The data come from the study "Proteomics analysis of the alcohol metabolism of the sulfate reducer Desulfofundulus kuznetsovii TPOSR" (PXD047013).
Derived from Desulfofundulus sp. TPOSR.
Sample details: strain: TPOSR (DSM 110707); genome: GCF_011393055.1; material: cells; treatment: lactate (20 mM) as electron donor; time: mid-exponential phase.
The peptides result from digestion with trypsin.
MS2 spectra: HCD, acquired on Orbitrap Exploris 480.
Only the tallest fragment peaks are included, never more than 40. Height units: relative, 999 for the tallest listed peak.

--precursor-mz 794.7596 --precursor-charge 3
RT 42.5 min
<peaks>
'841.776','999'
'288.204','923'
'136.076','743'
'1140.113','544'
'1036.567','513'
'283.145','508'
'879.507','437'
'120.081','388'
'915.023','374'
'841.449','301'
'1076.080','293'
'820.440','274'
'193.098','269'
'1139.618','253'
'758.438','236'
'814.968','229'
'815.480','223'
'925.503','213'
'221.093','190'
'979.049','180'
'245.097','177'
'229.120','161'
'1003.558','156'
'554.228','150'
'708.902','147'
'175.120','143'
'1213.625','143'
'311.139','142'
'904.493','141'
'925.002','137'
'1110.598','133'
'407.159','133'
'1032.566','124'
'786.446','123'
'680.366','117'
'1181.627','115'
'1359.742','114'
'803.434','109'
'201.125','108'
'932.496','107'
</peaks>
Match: YFDQAEIVTQTLPGRFLDLR - 0.90
PTMs: none | Chemical formula: C109H168N28O32 | Theoretical neutral mass: 2381.2379 Da | Intensity explained: 50% | Cleavages seen: 9 of 19 | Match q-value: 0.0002 | From protein: Transcriptional attenuator, LytR family (SAMN02745219_02173, A0A1M6I0U6) | Residues: 234-253 | Measured neutral mass: 2381.257 Da
Explained peaks: {"y1": 175.120, "y2": 288.204, "y12++": 708.902, "y13++": 758.438, "y14++": 814.968, "y15++": 879.507, "y16++": 915.023, "y17++": 979.049, "y18++": 1036.567, "b2": 311.139, "b4": 554.228, "a2": 283.145, "int VT": 201.125, "int LD": 229.120, "imm F": 120.081, "imm Y": 136.076}